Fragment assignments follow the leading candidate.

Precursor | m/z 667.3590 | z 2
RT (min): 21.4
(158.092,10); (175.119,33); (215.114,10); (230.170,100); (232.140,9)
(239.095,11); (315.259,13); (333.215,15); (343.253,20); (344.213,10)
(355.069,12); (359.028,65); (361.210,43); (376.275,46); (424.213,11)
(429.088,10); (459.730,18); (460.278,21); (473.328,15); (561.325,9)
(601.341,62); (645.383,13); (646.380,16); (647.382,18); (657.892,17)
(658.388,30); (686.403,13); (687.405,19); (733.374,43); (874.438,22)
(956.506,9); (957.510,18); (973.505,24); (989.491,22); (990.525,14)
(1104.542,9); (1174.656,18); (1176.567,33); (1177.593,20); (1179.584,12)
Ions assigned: 175.119 [y1 +R]; 232.140 [y2 +G]; 601.341 [y6]; 874.438 [y9 +TGD]; 973.505 [y10 +V]; 361.210 [b1 +[+229.1629]-M]; 460.278 [b2 +V]; 561.325 [b3 +T]; 733.374 [b5 +GD]; 989.491 [b8 +NAA]; 158.092 [y1-NH3]; 215.114 [y2-NH3]; 333.215 [a1]; 230.170 [whole tag]
Ranked matches:
1. [+229.1629]-MVTGDNAAIGR - 99%
Precursor error: +0.9 ppm
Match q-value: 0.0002
Neutral mass: 1332.703 Da
Residues the ladder does not order: G4-D5, N6-A8

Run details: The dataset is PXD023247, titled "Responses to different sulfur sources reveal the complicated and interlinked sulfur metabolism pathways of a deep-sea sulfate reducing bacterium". Sample: Oceanidesulfovibrio marinus. A sulfate-reducing bacterium isolated from deep-sea cold seep sediment was grown in sulfate-reducing medium with different added sulfur sources (sulfate, thiosulfate, sulfite, sulfide) or incubated in situ at a cold seep versus the laboratory, and its proteome was compared by TMT-labelled quantitative proteomics. The runs are high-pH reverse-phase fractions of a pooled TMT-labelled peptide mixture. The sample: run type: fraction series; strain: CS1; material: cells. Proteins were cut into peptides with trypsin. Data were collected with HCD fragmentation on Q Exactive Plus.